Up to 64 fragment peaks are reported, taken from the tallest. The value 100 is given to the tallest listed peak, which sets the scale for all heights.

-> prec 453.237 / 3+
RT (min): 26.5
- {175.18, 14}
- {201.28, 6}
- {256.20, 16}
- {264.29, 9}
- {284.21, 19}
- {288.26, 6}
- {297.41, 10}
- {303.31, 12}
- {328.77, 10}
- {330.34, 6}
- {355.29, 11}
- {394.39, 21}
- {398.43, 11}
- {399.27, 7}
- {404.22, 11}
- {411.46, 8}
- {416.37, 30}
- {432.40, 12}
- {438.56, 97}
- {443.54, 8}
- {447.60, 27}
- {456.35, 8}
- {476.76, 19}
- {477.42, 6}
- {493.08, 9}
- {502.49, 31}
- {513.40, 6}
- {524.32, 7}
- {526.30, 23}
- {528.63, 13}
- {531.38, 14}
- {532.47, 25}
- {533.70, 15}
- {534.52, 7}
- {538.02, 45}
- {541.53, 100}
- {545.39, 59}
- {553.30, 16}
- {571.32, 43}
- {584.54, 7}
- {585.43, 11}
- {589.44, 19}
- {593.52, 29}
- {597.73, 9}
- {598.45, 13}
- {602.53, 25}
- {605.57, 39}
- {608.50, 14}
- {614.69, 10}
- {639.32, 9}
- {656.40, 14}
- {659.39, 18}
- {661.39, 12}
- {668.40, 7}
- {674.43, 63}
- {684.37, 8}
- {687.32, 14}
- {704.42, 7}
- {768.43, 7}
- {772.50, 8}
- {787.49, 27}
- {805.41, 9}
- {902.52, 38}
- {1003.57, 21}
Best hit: [Carbamidomethyl]-PEATDLEELKR - 0.80 or PE[Carbamidomethyl]ATDLEELKR - 0.05
These differ only in where the modification sits.
Neutral mass: 1356.689 Da
Interpreted peaks, assuming the first:
175.18  y1
256.20  a2
284.21  b2
303.31  y2
355.29  b3
394.39  y6²⁺
416.37  y3
447.60  precursor-H2O³⁺
456.35  b4
502.49  y8²⁺
538.02  y9²⁺
545.39  y4
553.30  b5-H2O
571.32  b5
593.52  y10-H2O²⁺
602.53  y10²⁺
656.40  y5-H2O or a6
674.43  y5
684.37  b6
787.49  y6
902.52  y7
1003.57  y8

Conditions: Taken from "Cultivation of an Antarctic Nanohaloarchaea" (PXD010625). Conditions of this sample: run type: fraction series; organism: Candidatus Nanohaloarchaeum antarcticus with Halorubrum lacusprofundi (enrichment co-culture); material: cells (whole cell protein extract); extract: SDS-PAGE gel slice, in-gel trypsin digest; fraction: gel slice below 52 kDa. Enzymatic digestion was performed using trypsin. The peptides were measured on Orbitrap Fusion Lumos. Fragment tolerance: 0.5 m/z.